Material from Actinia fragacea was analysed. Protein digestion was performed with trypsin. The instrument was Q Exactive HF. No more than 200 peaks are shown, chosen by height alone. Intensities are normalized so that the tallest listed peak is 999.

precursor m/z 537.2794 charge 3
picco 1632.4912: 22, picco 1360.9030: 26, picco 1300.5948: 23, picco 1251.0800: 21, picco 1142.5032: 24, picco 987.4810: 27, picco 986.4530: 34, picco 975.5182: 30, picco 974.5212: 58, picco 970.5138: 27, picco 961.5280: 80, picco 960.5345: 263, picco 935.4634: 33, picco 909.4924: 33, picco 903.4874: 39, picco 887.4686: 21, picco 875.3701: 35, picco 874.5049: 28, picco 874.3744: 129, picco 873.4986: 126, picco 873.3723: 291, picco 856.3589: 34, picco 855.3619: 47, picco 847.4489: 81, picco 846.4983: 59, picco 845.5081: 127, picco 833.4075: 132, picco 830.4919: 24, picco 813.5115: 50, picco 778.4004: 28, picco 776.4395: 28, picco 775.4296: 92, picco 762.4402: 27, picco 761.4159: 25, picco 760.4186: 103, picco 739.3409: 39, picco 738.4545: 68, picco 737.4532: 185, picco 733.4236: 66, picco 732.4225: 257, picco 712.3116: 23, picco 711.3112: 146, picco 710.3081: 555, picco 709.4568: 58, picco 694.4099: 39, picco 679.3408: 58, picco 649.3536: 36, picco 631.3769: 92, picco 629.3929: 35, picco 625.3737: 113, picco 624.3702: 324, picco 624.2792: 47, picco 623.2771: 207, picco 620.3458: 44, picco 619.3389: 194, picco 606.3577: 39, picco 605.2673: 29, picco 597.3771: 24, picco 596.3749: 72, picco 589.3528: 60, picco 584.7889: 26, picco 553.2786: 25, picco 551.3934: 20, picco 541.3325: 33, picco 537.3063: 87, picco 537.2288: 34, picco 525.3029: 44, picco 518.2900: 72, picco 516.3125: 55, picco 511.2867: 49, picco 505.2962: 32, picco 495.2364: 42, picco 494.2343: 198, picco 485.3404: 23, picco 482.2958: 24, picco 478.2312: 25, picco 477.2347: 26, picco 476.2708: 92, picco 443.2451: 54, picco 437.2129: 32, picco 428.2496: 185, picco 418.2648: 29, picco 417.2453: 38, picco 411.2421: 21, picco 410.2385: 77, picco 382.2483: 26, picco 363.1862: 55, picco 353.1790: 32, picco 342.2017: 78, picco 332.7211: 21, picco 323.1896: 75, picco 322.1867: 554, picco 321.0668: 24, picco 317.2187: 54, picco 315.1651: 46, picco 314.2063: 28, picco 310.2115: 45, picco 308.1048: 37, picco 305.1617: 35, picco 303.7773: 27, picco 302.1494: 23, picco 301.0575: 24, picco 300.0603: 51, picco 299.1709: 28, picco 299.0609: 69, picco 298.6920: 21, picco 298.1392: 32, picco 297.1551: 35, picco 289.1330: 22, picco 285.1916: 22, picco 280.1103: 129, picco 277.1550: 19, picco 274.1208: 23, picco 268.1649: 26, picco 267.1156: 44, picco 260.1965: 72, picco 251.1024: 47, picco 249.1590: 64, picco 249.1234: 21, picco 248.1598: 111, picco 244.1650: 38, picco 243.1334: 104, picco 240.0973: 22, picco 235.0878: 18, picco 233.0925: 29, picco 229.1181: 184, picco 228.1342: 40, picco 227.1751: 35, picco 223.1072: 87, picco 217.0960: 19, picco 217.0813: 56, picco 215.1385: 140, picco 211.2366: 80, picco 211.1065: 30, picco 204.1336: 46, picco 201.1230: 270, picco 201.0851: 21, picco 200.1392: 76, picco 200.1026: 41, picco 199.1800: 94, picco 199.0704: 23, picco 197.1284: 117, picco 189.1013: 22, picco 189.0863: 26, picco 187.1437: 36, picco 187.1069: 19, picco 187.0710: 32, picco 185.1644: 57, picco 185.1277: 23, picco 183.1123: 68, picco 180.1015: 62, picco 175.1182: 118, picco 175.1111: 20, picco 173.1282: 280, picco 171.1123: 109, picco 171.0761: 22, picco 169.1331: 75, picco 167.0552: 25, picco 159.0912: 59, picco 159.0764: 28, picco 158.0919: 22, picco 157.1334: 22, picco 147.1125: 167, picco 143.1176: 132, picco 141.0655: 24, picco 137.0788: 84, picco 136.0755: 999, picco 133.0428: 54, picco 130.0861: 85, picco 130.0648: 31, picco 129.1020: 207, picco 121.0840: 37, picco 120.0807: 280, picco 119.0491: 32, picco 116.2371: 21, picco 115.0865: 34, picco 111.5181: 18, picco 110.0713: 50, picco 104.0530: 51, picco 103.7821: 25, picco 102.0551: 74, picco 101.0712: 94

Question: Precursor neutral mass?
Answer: Take the m/z, subtract 1.00728, multiply what remains by 3, and you get 1608.816 Da.

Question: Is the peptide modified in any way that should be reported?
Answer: The answer is no.

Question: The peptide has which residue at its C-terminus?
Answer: Arginine, i.e. R.

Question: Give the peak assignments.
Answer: 175.1182: y1, 322.1867: y2, 437.2129: y3, 494.2343: y4, 623.2771: y5, 710.3081: y6, 873.3723: y7, 986.4530: y8, 187.0710: b2, 315.1651: b3, 428.2496: b4, 525.3029: b5, 624.3702: b6, 737.4532: b7, 158.0919: y1-NH3, 305.1617: y2-NH3, 605.2673: y5-H2O, 855.3619: y7-H2O, 297.1551: b3-H2O, 298.1392: b3-NH3, 410.2385: b4-H2O, 606.3577: b6-H2O, 970.5138: b9-NH3, 159.0764: a2, 596.3749: a6, 709.4568: a7, 310.2115: internal-LPV, 102.0551: imm. E, 120.0807: imm. F, 136.0755: imm. Y, 121.0840: imm. F M+1, 137.0788: imm. Y M+1, 323.1896: y2 M+1, 411.2421: b4-H2O M+1, 495.2364: y4 M+1, 597.3771: a6 M+1, 624.2792: y5 M+1, 625.3737: b6 M+1, 711.3112: y6 M+1, 712.3116: y6 M+2, 738.4545: b7 M+1, 856.3589: y7-H2O M+1, 874.3744: y7 M+1, 875.3701: y7 M+2

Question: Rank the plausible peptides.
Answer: ADKLPVIYSEGDFR (confidence 99%)
Apparently also in the isolation window: IDIINSTLGK (2+, m/z 537.31): 147.1125: y1, 204.1336: y2, 229.1181: b2, 317.2187: y3, 342.2017: b3, 418.2648: y4, 505.2962: y5, 619.3389: y6, 732.4225: y7, 845.5081: y8, 960.5345: y9